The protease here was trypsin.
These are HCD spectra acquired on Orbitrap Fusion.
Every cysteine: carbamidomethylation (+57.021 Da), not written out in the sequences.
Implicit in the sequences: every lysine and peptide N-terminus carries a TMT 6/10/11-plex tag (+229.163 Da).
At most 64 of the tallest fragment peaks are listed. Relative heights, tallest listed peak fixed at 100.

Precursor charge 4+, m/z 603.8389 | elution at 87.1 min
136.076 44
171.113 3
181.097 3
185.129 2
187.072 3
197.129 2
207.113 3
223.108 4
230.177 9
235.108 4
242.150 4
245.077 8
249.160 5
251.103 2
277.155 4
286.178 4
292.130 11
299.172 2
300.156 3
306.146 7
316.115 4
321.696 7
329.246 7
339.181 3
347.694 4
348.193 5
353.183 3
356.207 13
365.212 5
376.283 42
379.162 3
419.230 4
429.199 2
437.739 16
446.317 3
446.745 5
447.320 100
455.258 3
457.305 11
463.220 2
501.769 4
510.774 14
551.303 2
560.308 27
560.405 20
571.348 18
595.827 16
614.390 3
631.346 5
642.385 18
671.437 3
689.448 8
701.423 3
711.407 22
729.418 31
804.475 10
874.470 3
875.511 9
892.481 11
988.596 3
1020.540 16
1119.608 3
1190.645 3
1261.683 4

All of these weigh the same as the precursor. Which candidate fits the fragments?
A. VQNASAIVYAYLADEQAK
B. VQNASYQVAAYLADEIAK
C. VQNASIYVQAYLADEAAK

B, peptide VQNASYQVAAYLADEIAK. Matched b and y ions per candidate: 6 for A, 16 for B and 6 for C.

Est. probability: 0.99
Peak annotations:
ion	m/z
y1	376.28
y2	447.32
y3	560.41
y4	689.45
y5	804.48
y6	875.51
y7	988.60
b1	329.25
b2	457.31
b3	571.35
b4	642.39
b5	729.42
b6	892.48
b7	1020.54
b8	1119.61
b9	1190.65
b10	1261.68
y4-H2O	671.44
b5-H2O	711.41
b6-H2O	874.47
a4	614.39
a5	701.42
int. VA	171.11
int. LA	185.13
int. AD	187.07
int. AY-CO	207.11
int. SY-CO	223.11
int. AY	235.11
int. VAA	242.15
int. DE	245.08
int. YL-CO	249.16
int. SY	251.10
int. YL	277.16
int. YQ	292.13
int. QVA	299.17
int. LAD	300.16
int. AAY	306.15
int. ADE	316.12
int. AYL	348.19
int. SYQ	379.16
int. AAYL	419.23
int. LADE	429.20
int. YLAD	463.22
immonium Y	136.08